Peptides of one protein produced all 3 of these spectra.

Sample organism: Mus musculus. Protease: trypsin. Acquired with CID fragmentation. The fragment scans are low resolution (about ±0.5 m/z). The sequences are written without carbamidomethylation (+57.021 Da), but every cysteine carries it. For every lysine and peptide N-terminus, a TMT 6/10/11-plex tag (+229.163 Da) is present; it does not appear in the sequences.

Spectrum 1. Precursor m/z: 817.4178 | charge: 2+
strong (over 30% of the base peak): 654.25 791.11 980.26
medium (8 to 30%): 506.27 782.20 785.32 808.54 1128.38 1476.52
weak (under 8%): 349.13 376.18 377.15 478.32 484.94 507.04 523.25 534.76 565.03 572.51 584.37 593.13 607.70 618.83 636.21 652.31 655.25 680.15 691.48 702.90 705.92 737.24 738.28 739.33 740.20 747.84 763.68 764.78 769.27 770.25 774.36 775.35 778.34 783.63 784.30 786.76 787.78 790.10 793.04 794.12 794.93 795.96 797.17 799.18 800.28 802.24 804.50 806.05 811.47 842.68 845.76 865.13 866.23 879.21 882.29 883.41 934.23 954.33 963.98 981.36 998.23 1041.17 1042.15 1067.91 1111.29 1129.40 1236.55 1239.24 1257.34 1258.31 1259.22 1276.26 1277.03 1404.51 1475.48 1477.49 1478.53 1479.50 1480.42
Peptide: FESSGQDMFK
Conf.: secure, 99%
Competing matches: none
Peak annotations: 654.25: y3 | 980.26: b7 | 808.54: p-18(2+) | 1128.38: y8 | 506.27: b2 or y2-17 | 376.18: y1 | 1258.31: b9 | 769.27: y4 | 865.13: b6 | 1257.34: y9 | 954.33: y6 | 981.36: b7 M+1 | 680.15: b4 | 523.25: y2 | 655.25: y3 M+1 | 636.21: y3-18 | 593.13: b3 | 1129.40: y8 M+1 | 866.23: b6 M+1 | 879.21: y5-18 | 1259.22: b9 M+1 | 770.25: y4 M+1

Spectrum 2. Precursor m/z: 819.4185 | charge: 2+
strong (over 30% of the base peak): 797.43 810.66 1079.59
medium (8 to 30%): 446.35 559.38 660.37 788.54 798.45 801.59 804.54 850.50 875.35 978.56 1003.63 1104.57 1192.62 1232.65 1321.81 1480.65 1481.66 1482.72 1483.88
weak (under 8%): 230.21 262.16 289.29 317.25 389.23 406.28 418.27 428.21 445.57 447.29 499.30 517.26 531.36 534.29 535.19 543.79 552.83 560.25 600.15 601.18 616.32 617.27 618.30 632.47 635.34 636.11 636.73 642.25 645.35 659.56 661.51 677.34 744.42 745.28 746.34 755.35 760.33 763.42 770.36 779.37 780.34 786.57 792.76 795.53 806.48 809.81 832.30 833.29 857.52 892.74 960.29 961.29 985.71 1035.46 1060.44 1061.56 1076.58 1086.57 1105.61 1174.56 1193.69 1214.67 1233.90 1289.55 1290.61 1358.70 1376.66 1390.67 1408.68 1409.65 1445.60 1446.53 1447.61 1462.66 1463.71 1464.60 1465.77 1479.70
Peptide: SELTQSQTQGSSR
Conf.: secure, 99%
Competing matches: none
Peak annotations: 810.66: p-18(2+) | 1079.59: y10 | 788.54: b5 | 446.35: b2 | 1192.62: y11 | 850.50: y8 | 559.38: b3 | 978.56: y9 | 1003.63: b7 | 660.37: b4 | 1321.81: y12 | 1232.65: b9 | 1104.57: b8 | 763.42: y7 | 635.34: y6 | 317.25: b1 | 418.27: a2 | 985.71: b7-18 | 1463.71: b12 | 534.29: y5 | 770.36: b5-18 | 406.28: y4 | 531.36: a3 | 1376.66: b11 | 517.26: y5-17 | 1193.69: y11 M+1 | 389.23: y4-17 | 1214.67: b9-18 | 1061.56: y10-18 | 289.29: a1 | 1086.57: b8-18 | 1464.60: b12 M+1 | 428.21: b2-18 | 447.29: b2 M+1 | 560.25: b3 M+1 | 661.51: b4 M+1 | 1105.61: b8 M+1 | 535.19: y5 M+1

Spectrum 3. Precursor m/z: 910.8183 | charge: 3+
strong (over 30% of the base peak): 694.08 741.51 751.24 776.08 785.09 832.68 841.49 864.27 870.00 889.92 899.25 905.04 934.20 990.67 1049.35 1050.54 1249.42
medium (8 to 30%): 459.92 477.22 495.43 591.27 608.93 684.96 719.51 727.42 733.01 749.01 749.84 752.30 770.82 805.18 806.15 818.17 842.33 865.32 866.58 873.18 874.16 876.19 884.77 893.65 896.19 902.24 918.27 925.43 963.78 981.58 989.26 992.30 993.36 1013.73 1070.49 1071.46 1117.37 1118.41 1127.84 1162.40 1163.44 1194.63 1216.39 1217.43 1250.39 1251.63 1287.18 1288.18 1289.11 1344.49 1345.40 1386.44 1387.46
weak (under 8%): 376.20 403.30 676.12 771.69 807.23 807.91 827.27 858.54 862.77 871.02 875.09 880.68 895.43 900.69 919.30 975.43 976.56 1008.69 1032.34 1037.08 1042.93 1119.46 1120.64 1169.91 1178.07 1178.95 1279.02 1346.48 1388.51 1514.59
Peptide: NFGQELAQVQHSIGQLCNTK
Conf.: secure, 99%
Competing matches: none
Peak annotations: 785.09: b12(2+) | 1049.35: y7 | 990.67: b16(2+) | 934.20: b15(2+) | 741.51: b11(2+) | 1050.54: y7 M+1 | 751.24: y4 | 694.08: y10(2+) | 841.49: b13(2+) | 870.00: b14(2+) | 864.27: y5 | 1249.42: y9 | 1250.39: y9 M+1 | 1162.40: y8 | 805.18: b5 | 1344.49: b10 | 1163.44: y8 M+1 | 1117.37: b8 | 1216.39: b9 | 989.26: b7 | 1118.41: b8 M+1 | 1127.84: b18(2+) | 806.15: b5 M+1 | 591.27: y3 | 1217.43: b9 M+1 | 752.30: y4 M+1 | 992.30: y6 | 865.32: y5 M+1 | 1386.44: y10 | 918.27: b6 | 1387.46: y10 M+1 | 993.36: y6 M+1 | 1070.49: b17(2+) | 477.22: y2 | 1032.34: y7-17 | 1178.07: b19(2+) | 919.30: b6 M+1 | 676.12: b4 | 1120.64: y18(2+) | 1514.59: y11

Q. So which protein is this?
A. Thyroid hormone receptor interactor 11 (Trip11, B2RY51).